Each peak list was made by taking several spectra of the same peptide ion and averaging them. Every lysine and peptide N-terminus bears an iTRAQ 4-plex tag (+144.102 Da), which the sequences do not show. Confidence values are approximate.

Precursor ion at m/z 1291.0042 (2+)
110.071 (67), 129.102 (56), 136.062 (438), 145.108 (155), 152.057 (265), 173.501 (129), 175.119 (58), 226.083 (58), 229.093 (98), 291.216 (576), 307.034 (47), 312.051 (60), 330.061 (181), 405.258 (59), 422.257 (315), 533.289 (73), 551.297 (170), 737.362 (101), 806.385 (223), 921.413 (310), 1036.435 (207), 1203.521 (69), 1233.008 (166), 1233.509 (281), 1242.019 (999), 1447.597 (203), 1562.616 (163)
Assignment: RGAEEEEEEEDDDS(+79.97)GEEMK [high, 90%]
PTMs: phosphorylation on S14
Theoretical neutral mass: 2579.9938 Da
Order not fixed by the main ion series: R1-E9, E10-D11, D13-S14, G15-E16
Identified fragments:
* 1242.02 = precursor-H3PO4++
* 291.22 = y1
* 422.26 = y2
* 921.41 = y7-H3PO4
* 806.39 = y6-H3PO4
* 1036.44 = y8-H3PO4
* 1447.60 = b11
* 551.30 = y3
* 1562.62 = b12
* 145.11 = tag ion
* 737.36 = y5
* 533.29 = y3-H2O
* 1203.52 = b9

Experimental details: Sample organism: Plasmodium falciparum. Which fragmentation method? HCD.